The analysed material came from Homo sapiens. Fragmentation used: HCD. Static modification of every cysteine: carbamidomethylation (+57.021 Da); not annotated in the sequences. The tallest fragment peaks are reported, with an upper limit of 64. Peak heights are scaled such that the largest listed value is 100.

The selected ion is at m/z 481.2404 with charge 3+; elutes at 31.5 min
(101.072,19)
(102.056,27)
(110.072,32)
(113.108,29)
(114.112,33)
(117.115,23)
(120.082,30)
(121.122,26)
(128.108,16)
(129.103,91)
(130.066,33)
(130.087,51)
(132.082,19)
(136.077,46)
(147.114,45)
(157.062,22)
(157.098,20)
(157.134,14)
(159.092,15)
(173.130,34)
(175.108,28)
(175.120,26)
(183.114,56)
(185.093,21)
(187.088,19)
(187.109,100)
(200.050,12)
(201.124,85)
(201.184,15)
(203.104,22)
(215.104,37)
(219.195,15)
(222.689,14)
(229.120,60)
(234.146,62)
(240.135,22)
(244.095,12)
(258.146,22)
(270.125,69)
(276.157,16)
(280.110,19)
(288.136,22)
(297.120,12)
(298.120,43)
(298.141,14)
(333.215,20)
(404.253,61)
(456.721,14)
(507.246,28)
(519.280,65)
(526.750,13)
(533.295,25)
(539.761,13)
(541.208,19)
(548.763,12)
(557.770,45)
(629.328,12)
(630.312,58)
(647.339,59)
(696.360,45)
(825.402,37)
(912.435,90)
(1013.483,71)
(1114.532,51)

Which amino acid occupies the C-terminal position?
Lysine [K].

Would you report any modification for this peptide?
No modifications to list.

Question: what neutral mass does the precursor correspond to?
The calculation (m/z − 1.00728) × 3 returns 1440.699 Da.

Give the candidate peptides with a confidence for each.
#1 LDVTTSEYEKEK 99%

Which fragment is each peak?
147.114 = y1, 276.157 = y2, 404.253 = y3, 533.295 = y4, 696.360 = y5, 825.402 = y6, 912.435 = y7, 456.721 = y7 2+, 1013.483 = y8, 507.246 = y8 2+, 1114.532 = y9, 557.770 = y9 2+, 229.120 = b2, 129.103 = y1-H2O, 130.087 = y1-NH3, 258.146 = y2-H2O, 548.763 = y9-H2O 2+, 201.124 = a2, 102.056 = E immonium, 136.077 = Y immonium

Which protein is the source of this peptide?
60 kDa heat shock protein, mitochondrial (HSPD1, P10809), residues 378 to 389.

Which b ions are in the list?
b2.